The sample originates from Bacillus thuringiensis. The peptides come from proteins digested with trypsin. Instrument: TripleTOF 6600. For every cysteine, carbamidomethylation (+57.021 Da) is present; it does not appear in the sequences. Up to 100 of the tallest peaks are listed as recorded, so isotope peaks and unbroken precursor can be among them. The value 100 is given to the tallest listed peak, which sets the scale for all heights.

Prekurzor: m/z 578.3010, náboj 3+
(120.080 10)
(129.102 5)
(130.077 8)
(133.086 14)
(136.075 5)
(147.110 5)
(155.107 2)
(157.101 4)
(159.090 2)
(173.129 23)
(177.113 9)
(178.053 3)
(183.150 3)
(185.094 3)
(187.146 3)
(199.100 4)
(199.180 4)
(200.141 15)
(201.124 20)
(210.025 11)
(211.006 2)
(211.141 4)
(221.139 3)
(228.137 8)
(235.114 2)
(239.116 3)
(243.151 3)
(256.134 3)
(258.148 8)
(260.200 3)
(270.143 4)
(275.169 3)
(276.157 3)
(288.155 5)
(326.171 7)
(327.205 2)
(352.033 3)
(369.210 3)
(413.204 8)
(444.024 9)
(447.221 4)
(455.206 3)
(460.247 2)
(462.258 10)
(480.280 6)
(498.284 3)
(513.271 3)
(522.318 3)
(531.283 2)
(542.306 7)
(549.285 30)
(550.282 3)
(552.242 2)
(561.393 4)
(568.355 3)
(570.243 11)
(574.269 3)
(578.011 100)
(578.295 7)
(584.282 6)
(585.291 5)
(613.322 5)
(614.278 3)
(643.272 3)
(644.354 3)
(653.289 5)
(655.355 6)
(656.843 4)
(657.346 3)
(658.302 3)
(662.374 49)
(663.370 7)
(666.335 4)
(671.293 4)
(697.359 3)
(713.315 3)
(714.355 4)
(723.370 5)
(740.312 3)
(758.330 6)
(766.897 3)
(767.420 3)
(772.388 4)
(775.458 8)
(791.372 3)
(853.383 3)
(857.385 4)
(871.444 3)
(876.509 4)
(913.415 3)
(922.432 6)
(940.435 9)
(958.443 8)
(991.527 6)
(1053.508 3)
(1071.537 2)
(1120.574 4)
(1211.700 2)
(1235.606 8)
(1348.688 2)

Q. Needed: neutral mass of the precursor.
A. A neutral mass of 1731.881 Da follows from (m/z − 1.00728) × 3.

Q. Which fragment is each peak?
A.
147.110	y1 +K
276.157	y2 +E
462.258	y4 +SV
549.285	y5 +S
662.374	y6 +L
775.458	y7 +I
876.509	y8 +T
991.527	y9 +D
1120.574	y10 +E
1235.606	y11 +D
1348.688	y12 +L
723.370	y13++ +P
766.897	y14++ +S
201.124	b2 +SL
288.155	b3 +S
498.284	b5 +PL
613.322	b6 +D
857.385	b8 +ED
958.443	b9 +T
1071.537	b10 +I
129.102	y1-H2O
258.148	y2-H2O
531.283	y5-H2O
644.354	y6-H2O
666.335	y12-NH3++
714.355	y13-H2O++
270.143	b3-H2O
480.280	b5-H2O
940.435	b9-H2O
1053.508	b10-H2O
173.129	a2
185.094	int SP
326.171	int PLD
413.204	int SPLD
570.243	int PLDED
671.293	int PLDEDT

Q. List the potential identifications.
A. {"SLSPLDEDTILSSVEK": "very strong, 99%"}

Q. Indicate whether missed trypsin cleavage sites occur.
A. Zero.

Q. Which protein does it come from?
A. Alpha-ketoacid dehydrogenase subunit beta (BVF97_11165, A0A9X7GFH6), residues 250 to 265; number of other genes with the same peptide: 6.

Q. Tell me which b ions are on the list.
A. b2, b3, b5, b6, b8, b9 and b10.

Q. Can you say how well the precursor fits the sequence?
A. The m/z calculates to 578.2999, so the error is +1.9 ppm.